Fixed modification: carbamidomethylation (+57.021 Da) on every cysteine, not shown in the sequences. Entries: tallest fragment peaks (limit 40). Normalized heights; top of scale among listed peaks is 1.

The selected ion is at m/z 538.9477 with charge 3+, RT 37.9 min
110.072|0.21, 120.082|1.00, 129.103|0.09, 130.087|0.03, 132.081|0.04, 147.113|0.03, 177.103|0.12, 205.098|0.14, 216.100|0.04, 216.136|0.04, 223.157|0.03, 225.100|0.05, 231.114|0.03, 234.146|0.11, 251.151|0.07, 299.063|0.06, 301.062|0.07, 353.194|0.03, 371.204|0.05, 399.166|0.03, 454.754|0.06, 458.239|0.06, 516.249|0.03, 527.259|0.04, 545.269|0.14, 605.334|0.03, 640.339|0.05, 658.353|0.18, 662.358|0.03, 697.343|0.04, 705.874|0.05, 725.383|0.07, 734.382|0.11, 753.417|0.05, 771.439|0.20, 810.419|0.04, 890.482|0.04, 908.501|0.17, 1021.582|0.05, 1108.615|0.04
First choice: FGSNTSLHLLSSHSK
Confidence: confident
PTMs: none; Molecular formula: C70H111N21O23; Calculated mass: 1613.8162 Da; Error: +3.2 ppm; Protein: Transmembrane protein 200A (TMEM200A, Q86VY9); Protein's organism: Homo sapiens; Observed mass: 1613.821 Da
Fragment ions:
110.072|0.21 = imm. H, 120.082|1.00 = imm. F, 129.103|0.09 = y1-H2O, 130.087|0.03 = y1-NH3, 132.081|0.04 = ?, 147.113|0.03 = y1, 177.103|0.12 = a2, 205.098|0.14 = b2, 216.100|0.04 = int. NT, 216.136|0.04 = y2-H2O, 223.157|0.03 = int. LH-CO, 225.100|0.05 = int. SH, 231.114|0.03 = ?, 234.146|0.11 = y2, 251.151|0.07 = int. LH, 299.063|0.06 = ?, 301.062|0.07 = ?, 353.194|0.03 = y3-H2O, 371.204|0.05 = y3, 399.166|0.03 = int. SSHS, 454.754|0.06 = y8(2+), 458.239|0.06 = y4, 516.249|0.03 = ?, 527.259|0.04 = y5-H2O, 545.269|0.14 = y5, 605.334|0.03 = y11(2+), 640.339|0.05 = y6-H2O, 658.353|0.18 = y6, 662.358|0.03 = y12(2+), 697.343|0.04 = ?, 705.874|0.05 = y13(2+), 725.383|0.07 = y14-H2O(2+), 734.382|0.11 = y14(2+), 753.417|0.05 = ?, 771.439|0.20 = y7, 810.419|0.04 = ?, 890.482|0.04 = y8-H2O, 908.501|0.17 = y8, 1021.582|0.05 = y9, 1108.615|0.04 = y10

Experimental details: Sample from Homo sapiens. For these spectra the fragmentation method was HCD.